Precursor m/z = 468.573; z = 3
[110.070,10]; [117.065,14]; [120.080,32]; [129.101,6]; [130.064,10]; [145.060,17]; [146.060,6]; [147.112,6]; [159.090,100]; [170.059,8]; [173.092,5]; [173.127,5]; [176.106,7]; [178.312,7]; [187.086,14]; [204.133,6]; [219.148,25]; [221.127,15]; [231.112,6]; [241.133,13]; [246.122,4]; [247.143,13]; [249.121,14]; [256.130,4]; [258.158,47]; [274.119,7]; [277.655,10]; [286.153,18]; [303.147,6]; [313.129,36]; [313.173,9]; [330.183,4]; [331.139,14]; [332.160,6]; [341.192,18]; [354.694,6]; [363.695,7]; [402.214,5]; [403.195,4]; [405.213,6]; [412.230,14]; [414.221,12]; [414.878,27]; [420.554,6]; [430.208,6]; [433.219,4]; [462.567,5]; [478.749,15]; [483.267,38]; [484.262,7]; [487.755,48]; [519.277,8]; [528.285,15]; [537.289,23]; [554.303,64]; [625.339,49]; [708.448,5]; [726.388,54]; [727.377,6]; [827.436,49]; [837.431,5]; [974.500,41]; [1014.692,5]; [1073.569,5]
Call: GSWVFTTAAAAHGK 99%
Modifications: none; Calculated monoisotopic mass: 1402.6993 Da; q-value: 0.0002; Order not shown by the fragments: G1-S2
Annotation:
110.070 immonium H
117.065 a2
120.080 immonium F
129.101 y1-H2O
145.060 b2
147.112 y1
159.090 immonium W
173.092 internal TA
204.133 y2
219.148 internal VF-CO
221.127 internal FT-CO
231.112 internal FT-H2O
246.122 internal SW-CO
247.143 internal VF
249.121 internal FT
258.158 internal WV-CO
274.119 internal SW
277.655 y6 2+
286.153 internal WV
303.147 a3
313.129 b3-H2O
313.173 y7 2+
331.139 b3
341.192 y3
354.694 y8-H2O 2+
363.695 y8 2+
402.214 a4
405.213 y9-H2O 2+
412.230 y4
414.221 y9 2+
420.554 y12 3+
430.208 b4
433.219 internal WVF
462.567 prec-H2O 3+
478.749 y10-H2O 2+
483.267 y5
487.755 y10 2+
528.285 y11-H2O 2+
537.289 y11 2+
554.303 y6
625.339 y7
726.388 y8
827.436 y9
974.500 y10
1073.569 y11

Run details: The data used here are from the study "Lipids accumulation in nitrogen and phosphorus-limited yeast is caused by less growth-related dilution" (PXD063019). Organisms in this study: Yarrowia lipolytica and Rhodotorula toruloides. Sample conditions: strain: IFO0880; material: cells; method: label-free data-dependent acquisition, Orbitrap Fusion Lumos. Digestion of the proteins employed trypsin. Fragmentation by HCD.